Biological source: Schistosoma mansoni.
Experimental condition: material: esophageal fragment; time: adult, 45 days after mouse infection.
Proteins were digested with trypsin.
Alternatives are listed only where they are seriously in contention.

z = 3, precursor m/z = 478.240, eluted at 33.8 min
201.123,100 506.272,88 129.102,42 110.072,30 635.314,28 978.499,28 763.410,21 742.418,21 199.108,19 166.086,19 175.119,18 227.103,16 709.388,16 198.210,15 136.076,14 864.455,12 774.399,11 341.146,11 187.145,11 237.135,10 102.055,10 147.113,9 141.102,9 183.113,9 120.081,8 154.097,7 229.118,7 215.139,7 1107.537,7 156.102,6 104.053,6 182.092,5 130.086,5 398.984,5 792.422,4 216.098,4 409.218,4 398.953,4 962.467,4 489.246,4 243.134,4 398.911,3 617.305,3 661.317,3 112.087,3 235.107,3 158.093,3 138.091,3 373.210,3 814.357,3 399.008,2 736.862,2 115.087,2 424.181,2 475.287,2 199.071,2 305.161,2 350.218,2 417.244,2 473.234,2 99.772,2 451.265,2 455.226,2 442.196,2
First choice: DLPENTKEPSFR, 0.99
Monoisotopic mass: 1431.6994 Da
Backbone bonds with an ion: 9 of 11
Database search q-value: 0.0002
From protein: DNA damage-binding protein 1 (A0A3Q0KTB3)
Measured neutral mass: 1431.698 Da
Stretches of unproven order: D1-L2, S10-F11
Labelled peaks: 175.119 is y1; 409.218 is y3; 506.272 is y4; 635.314 is y5; 763.410 is y6; 864.455 is y7; 978.499 is y8; 1107.537 is y9; 229.118 is b2; 158.093 is y1-NH3; 305.161 is y2-NH3; 489.246 is y4-NH3; 617.305 is y5-H2O; 201.123 is a2; 199.108 is internal-PE-CO; 216.098 is internal-NT; 227.103 is internal-PE; 235.107 is internal-SF; 341.146 is internal-PEN; 473.234 is internal-ENTK; 102.055 is E immonium; 112.087 is R-NH3 immonium; 120.081 is F immonium